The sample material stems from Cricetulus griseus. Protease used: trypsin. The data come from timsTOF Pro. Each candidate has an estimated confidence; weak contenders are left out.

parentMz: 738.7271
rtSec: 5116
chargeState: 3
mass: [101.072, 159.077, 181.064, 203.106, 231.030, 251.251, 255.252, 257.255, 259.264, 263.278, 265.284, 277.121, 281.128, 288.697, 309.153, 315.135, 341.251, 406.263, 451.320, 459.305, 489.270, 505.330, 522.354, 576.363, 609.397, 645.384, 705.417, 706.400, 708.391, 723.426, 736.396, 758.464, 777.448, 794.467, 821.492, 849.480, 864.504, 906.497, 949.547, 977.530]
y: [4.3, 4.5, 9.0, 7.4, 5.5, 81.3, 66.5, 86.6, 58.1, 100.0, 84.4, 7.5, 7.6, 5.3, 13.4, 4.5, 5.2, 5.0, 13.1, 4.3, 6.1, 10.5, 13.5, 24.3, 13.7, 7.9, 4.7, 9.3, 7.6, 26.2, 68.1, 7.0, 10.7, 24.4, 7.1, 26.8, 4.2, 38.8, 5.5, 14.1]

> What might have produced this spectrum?
[TMTpro]-TVAC[Carbamidomethyl]LGAEDQAANSAK[TMTpro] [99%]

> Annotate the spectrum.
| m/z | ion |
|---|---|
| 101.07 | immonium Q |
| 406.26 | b(1) |
| 451.32 | y(1) |
| 505.33 | b(2) |
| 522.35 | y(2) |
| 576.36 | b(3) |
| 609.40 | y(3) |
| 705.42 | y(4)-H2O |
| 706.40 | y(4)-NH3 |
| 723.43 | y(4) |
| 736.40 | b(4) |
| 777.45 | y(5)-NH3 |
| 794.47 | y(5) |
| 849.48 | b(5) |
| 906.50 | b(6) |
| 949.55 | a(7) |
| 977.53 | b(7) |

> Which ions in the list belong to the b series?
b1, b2, b3, b4, b5, b6 and b7.

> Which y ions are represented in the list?
y1, y2, y3, y4 and y5.

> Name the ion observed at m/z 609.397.
Ion y(3) is the peak at m/z 609.397: the last 3 residues (SAK), charge 1+.